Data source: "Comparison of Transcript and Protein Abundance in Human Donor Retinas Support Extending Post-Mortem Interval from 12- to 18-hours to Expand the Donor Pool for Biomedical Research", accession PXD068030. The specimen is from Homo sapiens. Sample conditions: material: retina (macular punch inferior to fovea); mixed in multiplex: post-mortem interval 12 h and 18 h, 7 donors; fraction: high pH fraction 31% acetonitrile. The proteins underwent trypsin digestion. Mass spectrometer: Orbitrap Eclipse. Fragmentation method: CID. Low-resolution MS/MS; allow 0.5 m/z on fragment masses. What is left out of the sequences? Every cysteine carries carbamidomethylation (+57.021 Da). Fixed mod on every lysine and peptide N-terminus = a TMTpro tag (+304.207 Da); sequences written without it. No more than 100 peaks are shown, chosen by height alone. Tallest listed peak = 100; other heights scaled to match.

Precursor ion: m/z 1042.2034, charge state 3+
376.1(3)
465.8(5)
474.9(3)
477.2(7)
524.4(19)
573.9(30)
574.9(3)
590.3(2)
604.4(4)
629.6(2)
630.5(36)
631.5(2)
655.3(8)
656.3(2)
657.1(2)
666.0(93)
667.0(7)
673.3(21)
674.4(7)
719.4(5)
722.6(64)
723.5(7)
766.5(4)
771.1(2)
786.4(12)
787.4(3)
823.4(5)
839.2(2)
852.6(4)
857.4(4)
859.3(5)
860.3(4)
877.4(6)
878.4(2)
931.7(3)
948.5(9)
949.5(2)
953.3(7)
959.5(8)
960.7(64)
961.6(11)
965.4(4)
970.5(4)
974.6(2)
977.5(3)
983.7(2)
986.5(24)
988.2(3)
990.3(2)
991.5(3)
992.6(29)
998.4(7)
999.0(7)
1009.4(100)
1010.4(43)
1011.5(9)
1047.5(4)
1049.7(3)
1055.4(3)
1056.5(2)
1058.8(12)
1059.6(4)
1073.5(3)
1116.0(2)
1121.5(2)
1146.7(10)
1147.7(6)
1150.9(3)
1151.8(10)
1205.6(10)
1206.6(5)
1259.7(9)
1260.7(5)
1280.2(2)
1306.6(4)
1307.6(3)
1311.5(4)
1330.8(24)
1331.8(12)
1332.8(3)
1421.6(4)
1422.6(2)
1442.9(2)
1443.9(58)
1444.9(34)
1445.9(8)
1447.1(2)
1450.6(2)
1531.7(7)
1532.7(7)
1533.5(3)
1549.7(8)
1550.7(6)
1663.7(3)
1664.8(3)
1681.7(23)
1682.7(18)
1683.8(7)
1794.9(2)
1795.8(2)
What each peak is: 524.4 (b6++); 573.9 (b7++); 604.4 (b2); 630.5 (b8++); 666.0 (b9++); 719.4 (b3); 722.6 (b10++); 852.6 (b12++); 948.5 (b5); 949.5 (b5 iso1); 960.7 (b14++); 991.5 (y9-H2O); 1009.4 (y9); 1010.4 (y9 iso1); 1047.5 (b6); 1058.8 (b16++); 1146.7 (b7); 1147.7 (b7 iso1); 1205.6 (y11); 1206.6 (y11 iso1); 1259.7 (b8); 1260.7 (b8 iso1); 1306.6 (y12); 1307.6 (y12 iso1); 1330.8 (b9); 1331.8 (b9 iso1); 1421.6 (y13); 1422.6 (y13 iso1); 1443.9 (b10); 1444.9 (b10 iso1); 1663.7 (y15-H2O); 1664.8 (y15-NH3); 1681.7 (y15); 1682.7 (y15 iso1); 1794.9 (y16); 1795.8 (y16 iso1)
Shortlist:
#1 WIDTQVVLALPYDTPVPGYMNNTVN, 99%
Mods: only the fixed ones | Chemical formula: C137[13C]7H219N31[15N]2O42S | Calculated monoisotopic mass: 3123.5912 Da | Mass error: -0.9 ppm | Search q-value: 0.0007 | Source protein: Glycogen phosphorylase, liver form (PYGL, P06737) | Precursor neutral mass: 3123.588 Da | Order not shown by the fragments: W1-I2, T4-Q5, P11-Y12, P15-V16, P17-N25